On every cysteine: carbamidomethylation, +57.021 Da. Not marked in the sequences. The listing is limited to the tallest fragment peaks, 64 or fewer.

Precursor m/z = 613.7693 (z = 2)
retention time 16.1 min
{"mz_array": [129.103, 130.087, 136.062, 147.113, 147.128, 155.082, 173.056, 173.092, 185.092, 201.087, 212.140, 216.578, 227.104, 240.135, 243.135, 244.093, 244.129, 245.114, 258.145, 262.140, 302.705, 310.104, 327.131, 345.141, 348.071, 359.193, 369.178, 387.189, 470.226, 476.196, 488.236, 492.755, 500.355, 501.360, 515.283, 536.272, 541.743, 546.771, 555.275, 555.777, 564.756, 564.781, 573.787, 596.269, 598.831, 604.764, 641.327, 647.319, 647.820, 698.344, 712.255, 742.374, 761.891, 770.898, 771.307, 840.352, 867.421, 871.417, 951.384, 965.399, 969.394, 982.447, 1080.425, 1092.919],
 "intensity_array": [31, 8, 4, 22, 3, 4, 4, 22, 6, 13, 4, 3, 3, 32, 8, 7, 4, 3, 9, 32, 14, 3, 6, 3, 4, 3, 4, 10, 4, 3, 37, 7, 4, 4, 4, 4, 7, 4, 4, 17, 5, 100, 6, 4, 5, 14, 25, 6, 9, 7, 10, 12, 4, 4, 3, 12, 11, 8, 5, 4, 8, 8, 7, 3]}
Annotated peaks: 129.103 [y1-H2O], 130.087 [y1-NH3], 147.113 [y1], 227.104 [int. PE], 240.135 [b3-H2O], 243.135 [int. LE], 244.129 [y2-H2O], 245.114 [y2-NH3], 258.145 [b3], 262.140 [y2], 359.193 [a4], 369.178 [b4-H2O], 387.189 [b4], 470.226 [y4-H2O], 476.196 [y8-H2O^2], 488.236 [y4], 492.755 [y9-H3PO4^2], 515.283 [b5], 536.272 [y10-H3PO4^2], 541.743 [y9^2], 555.275 [b6-NH3], 564.781 [prec-H3PO4^2], 604.764 [prec-H2O^2], 641.327 [b7-H3PO4], 712.255 [y6], 742.374 [y7-H3PO4], 840.352 [y7], 867.421 [b9-H3PO4], 871.417 [y8-H3PO4], 951.384 [y8-H2O], 965.399 [b9], 969.394 [y8], 982.447 [b10-H3PO4], 1080.425 [b10]
Putative peptide: GSLEKGS[+79.9663]PEDK
Est. probability: 99%
Other possibilities: none close
Mods: phosphorylation on S7 | Molecular formula: C47H80N13O23P | Theoretical neutral mass: 1225.5228 Da | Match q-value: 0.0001 | Protein match: Cystathionine beta-synthase (CBS, P35520) | Location: 26-36 | Residues the ladder does not order: G1-S2, G6-S7, P8-E9

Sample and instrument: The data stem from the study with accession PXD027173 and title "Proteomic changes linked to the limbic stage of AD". Species of origin: Homo sapiens. Sample details: material: brain tissue, hippocampal formation; clinical group: Alzheimer's disease (Braak stage III-IV); extract: Fe(III)-IMAC phosphopeptide enrichment. Digested with trypsin. Acquisition: HCD on Q Exactive HF.